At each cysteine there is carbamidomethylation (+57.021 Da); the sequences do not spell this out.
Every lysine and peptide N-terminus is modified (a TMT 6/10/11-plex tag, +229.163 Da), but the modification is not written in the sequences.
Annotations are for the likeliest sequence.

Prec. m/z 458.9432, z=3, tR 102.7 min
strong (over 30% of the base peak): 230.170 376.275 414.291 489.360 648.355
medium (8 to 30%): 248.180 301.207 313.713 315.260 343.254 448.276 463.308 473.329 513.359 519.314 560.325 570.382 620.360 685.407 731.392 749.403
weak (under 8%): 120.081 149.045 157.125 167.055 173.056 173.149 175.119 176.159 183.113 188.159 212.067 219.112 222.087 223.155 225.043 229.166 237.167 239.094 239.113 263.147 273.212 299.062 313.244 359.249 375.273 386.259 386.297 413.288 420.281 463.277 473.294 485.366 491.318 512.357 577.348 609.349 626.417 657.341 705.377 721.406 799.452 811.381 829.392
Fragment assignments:
376.275	y1
489.360	y2
626.417	y3
313.713	y3(2+)
301.207	b1
448.276	b2
519.314	b3
648.355	b4
749.403	b5
359.249	y1-NH3
731.392	b5-H2O
273.212	a1
420.281	a2
491.318	a3
620.360	a4
721.406	a5
219.112	internal FA
239.113	internal TH
120.081	imm(F)
230.170	intact tag
Top hit: AFAETHIK
Confidence: confident
Runners-up: none in contention
Chemical formula: C58[13C]8H105N13[15N]2O16
Calculated mass: 1373.8073 Da
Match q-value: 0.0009
Source protein: Leucine-rich PPR motif-containing protein, mitochondrial (LRPPRC, P42704)
Residues: 1091-1098
Precursor neutral mass: 1373.808 Da
Residues the ladder does not order: none

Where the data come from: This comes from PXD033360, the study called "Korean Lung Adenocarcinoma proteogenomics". Sample origin: Homo sapiens. Sample details: material: lung tissue; clinical group: never-smoker lung adenocarcinoma without EGFR or ALK alteration; extract: tryptic peptides, high-pH reversed-phase fraction, global proteome; fraction: 4. Cleaved with trypsin. Recorded with HCD fragmentation (instrument: Q Exactive).